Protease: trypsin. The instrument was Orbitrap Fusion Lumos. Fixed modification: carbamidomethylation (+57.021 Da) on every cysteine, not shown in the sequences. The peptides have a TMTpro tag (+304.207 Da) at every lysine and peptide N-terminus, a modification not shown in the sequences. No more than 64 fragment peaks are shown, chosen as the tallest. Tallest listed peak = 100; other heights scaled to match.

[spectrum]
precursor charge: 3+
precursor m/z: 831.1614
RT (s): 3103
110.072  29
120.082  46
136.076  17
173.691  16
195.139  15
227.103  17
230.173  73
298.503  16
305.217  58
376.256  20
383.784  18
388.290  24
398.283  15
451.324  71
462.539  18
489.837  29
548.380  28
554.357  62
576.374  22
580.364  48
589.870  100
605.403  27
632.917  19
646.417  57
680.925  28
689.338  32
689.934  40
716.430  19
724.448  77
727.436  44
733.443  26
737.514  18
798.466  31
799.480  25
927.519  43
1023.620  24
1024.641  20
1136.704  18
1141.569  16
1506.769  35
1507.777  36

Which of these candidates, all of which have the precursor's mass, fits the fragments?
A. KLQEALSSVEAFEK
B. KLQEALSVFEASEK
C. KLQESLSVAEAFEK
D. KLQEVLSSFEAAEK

Candidate A: KLQEALSSVEAFEK.

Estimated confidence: firm, 99%
Assignments: 589.870: b5++ | 724.448: b8-H2O++ | 451.324: y1 | 554.357: b4++ | 305.217: intact tag | 646.417: b6++ | 580.364: y2 | 120.082: immonium F | 727.436: y3 | 927.519: y5 | 689.934: b7++ | 798.466: y4 | 489.837: b3++ | 680.925: b7-H2O++ | 733.443: b8++ | 737.514: b1